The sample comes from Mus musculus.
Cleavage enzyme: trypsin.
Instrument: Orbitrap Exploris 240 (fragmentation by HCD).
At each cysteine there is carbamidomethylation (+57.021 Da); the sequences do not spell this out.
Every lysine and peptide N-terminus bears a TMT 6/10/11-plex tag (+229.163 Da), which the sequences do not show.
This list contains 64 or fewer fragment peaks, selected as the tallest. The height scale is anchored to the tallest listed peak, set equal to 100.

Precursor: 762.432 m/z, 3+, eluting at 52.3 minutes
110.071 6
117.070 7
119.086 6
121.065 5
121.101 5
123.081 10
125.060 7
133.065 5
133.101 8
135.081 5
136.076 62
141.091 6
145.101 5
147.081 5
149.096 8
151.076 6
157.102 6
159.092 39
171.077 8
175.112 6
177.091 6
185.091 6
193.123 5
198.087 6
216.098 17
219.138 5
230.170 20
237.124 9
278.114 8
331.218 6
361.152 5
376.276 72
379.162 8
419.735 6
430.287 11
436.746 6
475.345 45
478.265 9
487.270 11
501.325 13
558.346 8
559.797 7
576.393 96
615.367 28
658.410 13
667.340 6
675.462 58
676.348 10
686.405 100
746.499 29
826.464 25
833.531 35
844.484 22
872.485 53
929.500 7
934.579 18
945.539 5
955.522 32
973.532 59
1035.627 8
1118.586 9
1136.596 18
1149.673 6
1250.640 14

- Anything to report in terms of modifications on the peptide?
  No reportable modification.

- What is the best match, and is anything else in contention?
  TVAGGAWTYNTTSAVTVK (0.99)

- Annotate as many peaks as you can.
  {"b6": 686.41, "y3": 576.39, "y1": 376.28, "imm Y": 136.08, "b8": 973.53, "y4": 675.46, "b7": 872.49, "y2": 475.35, "imm W": 159.09, "y6": 833.53, "b8-H2O": 955.52, "y5": 746.50, "b5": 615.37, "a7": 844.48, "whole tag": 230.17, "b9": 1136.60, "y7": 934.58, "internal-NT": 216.10, "b10": 1250.64, "a6": 658.41, "b3": 501.33, "b2": 430.29, "b9-H2O": 1118.59, "internal-TYN": 379.16, "y8": 1035.63, "b4": 558.35, "internal-YN": 278.11, "internal-NT-H2O": 198.09, "b1": 331.22, "y9": 1149.67, "a8": 945.54, "internal-TYN-H2O": 361.15}

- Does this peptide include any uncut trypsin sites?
  No site was missed.

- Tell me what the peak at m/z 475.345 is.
  m/z 475.345 is identified as y2, representing the last 2 residues (VK), charge 1+.

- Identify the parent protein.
  Large ribosomal subunit protein eL43 (Rpl37a, P61514), residues 63 to 80.